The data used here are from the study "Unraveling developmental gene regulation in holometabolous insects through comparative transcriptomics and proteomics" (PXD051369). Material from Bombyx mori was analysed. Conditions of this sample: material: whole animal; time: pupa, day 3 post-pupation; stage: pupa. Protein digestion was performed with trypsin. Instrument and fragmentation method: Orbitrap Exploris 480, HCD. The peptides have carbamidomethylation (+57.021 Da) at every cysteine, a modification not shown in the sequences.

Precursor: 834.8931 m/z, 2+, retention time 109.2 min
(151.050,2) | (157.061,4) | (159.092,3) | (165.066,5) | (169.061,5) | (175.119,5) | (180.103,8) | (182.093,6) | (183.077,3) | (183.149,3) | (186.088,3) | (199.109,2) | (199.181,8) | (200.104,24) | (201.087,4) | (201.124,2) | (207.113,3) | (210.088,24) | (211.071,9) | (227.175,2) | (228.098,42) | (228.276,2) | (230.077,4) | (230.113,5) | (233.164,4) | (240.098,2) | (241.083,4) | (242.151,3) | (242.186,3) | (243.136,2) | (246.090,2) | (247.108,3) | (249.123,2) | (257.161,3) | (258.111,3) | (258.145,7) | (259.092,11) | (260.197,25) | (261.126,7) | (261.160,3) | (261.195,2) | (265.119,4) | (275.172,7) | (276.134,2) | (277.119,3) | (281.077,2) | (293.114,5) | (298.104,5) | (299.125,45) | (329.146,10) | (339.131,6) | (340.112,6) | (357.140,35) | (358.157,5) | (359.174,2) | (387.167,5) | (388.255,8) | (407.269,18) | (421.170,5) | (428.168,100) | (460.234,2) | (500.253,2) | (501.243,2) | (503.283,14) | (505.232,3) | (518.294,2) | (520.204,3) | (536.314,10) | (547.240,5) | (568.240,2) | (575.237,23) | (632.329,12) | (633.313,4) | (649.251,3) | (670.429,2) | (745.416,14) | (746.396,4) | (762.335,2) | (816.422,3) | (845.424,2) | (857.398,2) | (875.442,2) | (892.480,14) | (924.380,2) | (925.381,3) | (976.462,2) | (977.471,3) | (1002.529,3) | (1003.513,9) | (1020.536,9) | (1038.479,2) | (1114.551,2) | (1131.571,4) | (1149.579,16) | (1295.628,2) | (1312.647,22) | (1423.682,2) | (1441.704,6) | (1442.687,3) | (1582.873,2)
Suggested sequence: [Acetyl]-NAEYEQFLEDLQK (prob. 0.80)
Fragment assignments: y2 at 275.172 | y3 at 388.255 | y4 at 503.283 | y5 at 632.329 | y6 at 745.416 | y7 at 892.480 | y8 at 1020.536 | y9 at 1149.579 | y10 at 1312.647 | y11 at 1441.704 | b1 at 157.061 | b2 at 228.098 | b3 at 357.140 | b4 at 520.204 | b5 at 649.251 | b7 at 924.380 | y2-H2O at 257.161 | y2-NH3 at 258.145 | y7-NH3 at 875.442 | y8-H2O at 1002.529 | y8-NH3 at 1003.513 | y9-H2O at 1131.571 | y10-NH3 at 1295.628 | y11-H2O at 1423.682 | b2-H2O at 210.088 | b2-NH3 at 211.071 | b3-H2O at 339.131 | b3-NH3 at 340.112 | a2 at 200.104 | a3 at 329.146 | internal AE-H2O at 183.077 | internal AE at 201.087 | internal EQ-CO at 230.113 | internal FL-CO at 233.164 | internal EQ-H2O at 240.098 | internal LQ at 242.151 | internal LE at 243.136 | internal EQ at 258.111 | internal FL at 261.160 | internal EY-CO at 265.119 | internal QF at 276.134 | internal EY at 293.114 | internal YEQ at 421.170 | internal FLED at 505.232 | internal YEQF at 568.240 | b7 M+1 at 925.381